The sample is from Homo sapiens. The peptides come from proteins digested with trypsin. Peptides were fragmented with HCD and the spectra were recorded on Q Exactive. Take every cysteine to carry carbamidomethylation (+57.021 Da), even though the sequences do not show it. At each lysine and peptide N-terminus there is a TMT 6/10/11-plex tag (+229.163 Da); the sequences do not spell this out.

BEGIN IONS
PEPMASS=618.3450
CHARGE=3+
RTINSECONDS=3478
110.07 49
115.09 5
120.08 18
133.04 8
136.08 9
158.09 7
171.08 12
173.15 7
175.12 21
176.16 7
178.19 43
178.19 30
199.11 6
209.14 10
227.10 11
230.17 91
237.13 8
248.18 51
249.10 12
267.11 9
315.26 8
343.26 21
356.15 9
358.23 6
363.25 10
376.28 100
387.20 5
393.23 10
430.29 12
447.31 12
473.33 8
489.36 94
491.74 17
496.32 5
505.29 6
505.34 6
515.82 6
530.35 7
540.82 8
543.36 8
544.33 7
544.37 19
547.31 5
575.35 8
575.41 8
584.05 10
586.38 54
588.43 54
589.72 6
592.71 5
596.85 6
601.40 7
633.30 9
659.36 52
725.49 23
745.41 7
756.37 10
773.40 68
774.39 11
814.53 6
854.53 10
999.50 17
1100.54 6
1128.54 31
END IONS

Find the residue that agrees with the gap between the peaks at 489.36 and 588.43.
For a gap of 99.07, the match is valine (V), with residue mass 99.07.

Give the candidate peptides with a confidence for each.
ISNDNPEEHVLK
Probability correct: 0.99

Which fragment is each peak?
y1 = 376.28; y2 = 489.36; y3 = 588.43; y4 = 725.49; y4(2+) = 363.25; y5 = 854.53; y7(2+) = 540.82; b1 = 343.26; b2 = 430.29; b3 = 544.33; b4 = 659.36; b5 = 773.40; b7 = 999.50; b8 = 1128.54; b9(2+) = 633.30; b5-NH3 = 756.37; a1 = 315.26; a5 = 745.41; a8 = 1100.54; internal PE-CO = 199.11; internal HV-CO = 209.14; internal PE = 227.10; internal HV = 237.13; internal EH-H2O = 249.10; internal EH = 267.11; internal PEE = 356.15; imm. H = 110.07; intact tag = 230.17

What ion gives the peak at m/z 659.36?
What appears at m/z 659.36 is b4, namely the first 4 residues (ISND), charge 1+.

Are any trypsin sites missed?
Zero missed sites.

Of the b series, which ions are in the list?
b1, b2, b3, b4, b5, b7, b8 and b9.